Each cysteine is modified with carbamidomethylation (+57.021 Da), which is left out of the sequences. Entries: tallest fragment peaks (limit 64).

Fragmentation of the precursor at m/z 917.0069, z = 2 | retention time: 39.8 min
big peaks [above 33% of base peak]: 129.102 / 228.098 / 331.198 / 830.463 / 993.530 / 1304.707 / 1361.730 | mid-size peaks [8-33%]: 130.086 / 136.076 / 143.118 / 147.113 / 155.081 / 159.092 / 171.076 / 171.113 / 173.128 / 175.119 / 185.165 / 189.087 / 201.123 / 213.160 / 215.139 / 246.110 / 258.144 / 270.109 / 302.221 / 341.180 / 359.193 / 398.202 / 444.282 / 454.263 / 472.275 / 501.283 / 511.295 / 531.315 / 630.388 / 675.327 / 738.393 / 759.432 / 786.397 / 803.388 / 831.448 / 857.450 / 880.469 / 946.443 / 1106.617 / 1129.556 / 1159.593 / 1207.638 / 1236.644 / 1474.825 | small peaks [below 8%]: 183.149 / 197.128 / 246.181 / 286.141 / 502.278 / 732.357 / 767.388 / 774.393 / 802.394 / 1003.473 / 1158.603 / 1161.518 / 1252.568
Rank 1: TSGLLGPTLYAEVGDIVK (high, 99%)
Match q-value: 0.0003 | Residues whose order the peaks leave open: T1-S2, G14-I16
Matched peaks:
m/z 129.102: y1-H2O
m/z 130.086: y1-NH3
m/z 136.076: Imm-Y
m/z 143.118: internal GL-CO
m/z 147.113: y1
m/z 155.081: internal GP
m/z 171.076: b2-H2O
m/z 171.113: internal GL
m/z 185.165: internal IV-CO
m/z 189.087: b2
m/z 197.128: internal TL-H2O
m/z 213.160: internal IV
m/z 215.139: internal TL
m/z 228.098: b3-H2O
m/z 246.110: b3
m/z 246.181: y2
m/z 258.144: internal SGL
m/z 286.141: internal EVG
m/z 331.198: a4
m/z 341.180: b4-H2O
m/z 359.193: b4
m/z 444.282: a5
m/z 454.263: b5-H2O
m/z 472.275: b5
m/z 511.295: b6-H2O
m/z 531.315: y5
m/z 630.388: y6
m/z 759.432: y7
m/z 830.463: y8
m/z 993.530: y9
m/z 1106.617: y10
m/z 1207.638: y11
m/z 1304.707: y12
m/z 1361.730: y13
m/z 1474.825: y14

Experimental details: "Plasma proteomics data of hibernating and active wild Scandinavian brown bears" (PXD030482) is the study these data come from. Taxonomy: Ursus arctos arctos. Recorded for this sample: material: blood plasma (EDTA); extract: 50K MWCO filter permeate. The peptides come from proteins digested with trypsin. Mass spectrometer Q Exactive HF, fragmentation HCD.